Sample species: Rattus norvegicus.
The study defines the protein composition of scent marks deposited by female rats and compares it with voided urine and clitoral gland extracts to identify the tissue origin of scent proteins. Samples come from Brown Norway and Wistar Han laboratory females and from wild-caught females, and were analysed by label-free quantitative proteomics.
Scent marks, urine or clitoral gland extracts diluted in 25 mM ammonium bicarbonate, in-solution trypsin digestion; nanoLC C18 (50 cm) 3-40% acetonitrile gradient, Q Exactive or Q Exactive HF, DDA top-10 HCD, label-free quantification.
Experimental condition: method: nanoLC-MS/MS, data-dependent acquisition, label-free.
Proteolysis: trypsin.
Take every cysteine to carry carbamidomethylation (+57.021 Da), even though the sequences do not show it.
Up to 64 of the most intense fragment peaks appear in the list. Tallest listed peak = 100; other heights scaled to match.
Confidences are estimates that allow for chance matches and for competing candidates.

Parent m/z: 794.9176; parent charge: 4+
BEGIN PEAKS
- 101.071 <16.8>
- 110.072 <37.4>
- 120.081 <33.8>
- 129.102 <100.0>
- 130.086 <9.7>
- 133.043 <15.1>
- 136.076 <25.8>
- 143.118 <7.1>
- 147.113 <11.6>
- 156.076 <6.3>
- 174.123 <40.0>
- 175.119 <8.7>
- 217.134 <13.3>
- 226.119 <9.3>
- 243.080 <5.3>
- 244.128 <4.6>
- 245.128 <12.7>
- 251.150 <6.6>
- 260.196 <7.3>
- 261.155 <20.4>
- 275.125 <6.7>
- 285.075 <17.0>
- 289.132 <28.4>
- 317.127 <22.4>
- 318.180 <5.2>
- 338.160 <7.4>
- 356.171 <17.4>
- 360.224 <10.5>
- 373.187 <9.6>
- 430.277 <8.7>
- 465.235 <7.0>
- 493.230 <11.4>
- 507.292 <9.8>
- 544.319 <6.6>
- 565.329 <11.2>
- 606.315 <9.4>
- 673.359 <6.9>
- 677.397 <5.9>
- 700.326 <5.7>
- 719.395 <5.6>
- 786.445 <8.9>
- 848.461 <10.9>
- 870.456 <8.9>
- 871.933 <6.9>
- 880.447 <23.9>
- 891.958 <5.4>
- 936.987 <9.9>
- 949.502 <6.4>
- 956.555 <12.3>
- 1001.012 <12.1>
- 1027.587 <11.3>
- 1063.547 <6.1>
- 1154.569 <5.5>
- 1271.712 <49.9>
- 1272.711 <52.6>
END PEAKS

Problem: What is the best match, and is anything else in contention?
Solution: AFHHLLQTLNRPDSELQLNTGNGLFVNK, probability 99%

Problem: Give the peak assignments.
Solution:
- immonium Q, 101.071
- immonium H, 110.072
- immonium F, 120.081
- y1-H2O+, 129.102
- y1-NH3+, 130.086
- y1+, 147.113
- y2-NH3+, 244.128
- y2+, 261.155
- int(GLF), 318.180
- b3-H2O+, 338.160
- b3+, 356.171
- y3+, 360.224
- a4+, 465.235
- b4+, 493.230
- y4+, 507.292
- b5+, 606.315
- y6+, 677.397
- b6+, 719.395
- y8+, 848.461
- b15-NH3++, 871.933
- b15++, 880.447
- b16++, 936.987
- y9+, 949.502
- b17++, 1001.012
- y10+, 1063.547

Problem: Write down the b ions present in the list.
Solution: b3, b4, b5, b6, b15, b16 and b17.

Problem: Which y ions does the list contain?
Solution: y1, y2, y3, y4, y6, y8, y9 and y10.

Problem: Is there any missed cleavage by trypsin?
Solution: Zero.